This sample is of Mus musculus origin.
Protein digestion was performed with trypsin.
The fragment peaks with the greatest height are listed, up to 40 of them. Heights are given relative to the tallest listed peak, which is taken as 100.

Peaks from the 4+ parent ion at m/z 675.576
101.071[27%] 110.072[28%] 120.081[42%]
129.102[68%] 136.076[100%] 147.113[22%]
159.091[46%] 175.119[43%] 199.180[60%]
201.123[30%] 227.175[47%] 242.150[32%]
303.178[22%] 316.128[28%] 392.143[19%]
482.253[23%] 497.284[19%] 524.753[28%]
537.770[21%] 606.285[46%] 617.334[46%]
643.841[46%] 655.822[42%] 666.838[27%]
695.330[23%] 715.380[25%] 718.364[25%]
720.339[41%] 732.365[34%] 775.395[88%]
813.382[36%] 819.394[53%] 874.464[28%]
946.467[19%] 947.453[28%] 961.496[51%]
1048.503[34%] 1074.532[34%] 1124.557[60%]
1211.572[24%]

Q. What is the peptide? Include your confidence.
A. KRPDFASSGQWEVYTQSN(deam)GKEQR
How sure: confident, 99%
Other contenders: none close

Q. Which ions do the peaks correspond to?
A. Imm-Q (101.07), Imm-F (120.08), Imm-Y (136.08), Imm-W (159.09), y1 (175.12), y2 (303.18), internal-WE (316.13), b4 (497.28), y9++ (524.75), b10++ (537.77), y10++ (606.29), y5 (617.33), y11++ (655.82), b12++ (695.33), b6 (715.38), y12++ (720.34), y6 (732.37), y13++ (813.38), y7 (819.39), b9 (946.47), y8 (947.45), y9 (1048.50), b10 (1074.53), y10 (1211.57)

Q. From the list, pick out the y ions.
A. y1, y2, y5, y6, y7, y8, y9, y10, y11, y12 and y13.

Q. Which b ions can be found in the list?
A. b4, b6, b9, b10 and b12.

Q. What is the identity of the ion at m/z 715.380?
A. The peak at m/z 715.380 is b6: the first 6 residues (KRPDFA), charge 1+.